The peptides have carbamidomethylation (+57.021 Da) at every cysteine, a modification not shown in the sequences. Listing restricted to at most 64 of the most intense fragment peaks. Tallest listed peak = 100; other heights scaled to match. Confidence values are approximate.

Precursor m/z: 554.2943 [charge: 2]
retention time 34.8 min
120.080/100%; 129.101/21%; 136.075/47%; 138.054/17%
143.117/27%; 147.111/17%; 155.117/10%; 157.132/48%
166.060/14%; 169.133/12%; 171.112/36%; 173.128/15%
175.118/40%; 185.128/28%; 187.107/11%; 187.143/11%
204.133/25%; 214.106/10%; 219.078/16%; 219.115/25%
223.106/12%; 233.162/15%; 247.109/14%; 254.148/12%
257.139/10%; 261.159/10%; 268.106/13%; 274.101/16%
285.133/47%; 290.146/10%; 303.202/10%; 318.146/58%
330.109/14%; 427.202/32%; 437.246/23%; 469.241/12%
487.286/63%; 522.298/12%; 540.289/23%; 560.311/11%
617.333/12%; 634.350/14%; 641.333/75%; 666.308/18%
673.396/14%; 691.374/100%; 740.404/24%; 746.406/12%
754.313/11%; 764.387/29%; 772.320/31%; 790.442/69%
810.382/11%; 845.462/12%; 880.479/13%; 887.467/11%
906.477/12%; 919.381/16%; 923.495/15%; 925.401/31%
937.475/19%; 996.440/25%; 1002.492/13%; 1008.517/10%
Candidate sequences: {"VAM[Oxidation]VGFPSVGK": "very high, 99%"}
Modifications: oxidation on M3
Formula: C50H82N12O14S
Share of listed intensity explained: 41%
Backbone bonds with an ion: 9 of 10
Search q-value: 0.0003
Protein: Uncharacterized GTP-binding protein C02F5.3 (C02F5.3, P34280)
Location: 65-75
Protein's organism: Caenorhabditis elegans
Measured neutral mass: 1106.574 Da
Order not shown by the fragments: P7-S8
Identified fragments:
120.080/100% <imm. F>; 129.101/21% <y1-18>; 136.075/47% <n/a>; 138.054/17% <n/a>
143.117/27% <a2>; 147.111/17% <y1>; 155.117/10% <n/a>; 157.132/48% <n/a>
166.060/14% <n/a>; 169.133/12% <n/a>; 171.112/36% <b2>; 173.128/15% <n/a>
175.118/40% <n/a>; 185.128/28% <n/a>; 187.107/11% <y2-17>; 187.143/11% <n/a>
204.133/25% <y2>; 214.106/10% <n/a>; 219.078/16% <n/a>; 219.115/25% <n/a>
223.106/12% <n/a>; 233.162/15% <n/a>; 247.109/14% <n/a>; 254.148/12% <b3-64>
257.139/10% <n/a>; 261.159/10% <n/a>; 268.106/13% <n/a>; 274.101/16% <n/a>
285.133/47% <n/a>; 290.146/10% <n/a>; 303.202/10% <y3>; 318.146/58% <b3>
330.109/14% <n/a>; 427.202/32% <n/a>; 437.246/23% <y9-64^2>; 469.241/12% <y9^2>
487.286/63% <y5>; 522.298/12% <precursor-64^2>; 540.289/23% <n/a>; 560.311/11% <n/a>
617.333/12% <n/a>; 634.350/14% <y6>; 641.333/75% <n/a>; 666.308/18% <n/a>
673.396/14% <n/a>; 691.374/100% <y7>; 740.404/24% <n/a>; 746.406/12% <n/a>
754.313/11% <n/a>; 764.387/29% <n/a>; 772.320/31% <n/a>; 790.442/69% <y8>
810.382/11% <n/a>; 845.462/12% <n/a>; 880.479/13% <n/a>; 887.467/11% <n/a>
906.477/12% <n/a>; 919.381/16% <n/a>; 923.495/15% <n/a>; 925.401/31% <n/a>
937.475/19% <y9>; 996.440/25% <n/a>; 1002.492/13% <n/a>; 1008.517/10% <y10>

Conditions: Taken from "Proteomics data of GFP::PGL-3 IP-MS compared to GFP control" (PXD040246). Species sampled: Caenorhabditis elegans. Sample details: material: embryos; treatment: heat stress (26 °C); extract: GFP-Trap immunoprecipitation. The proteins were cleaved with trypsin. Instrument = Orbitrap Exploris 480; fragmentation = HCD.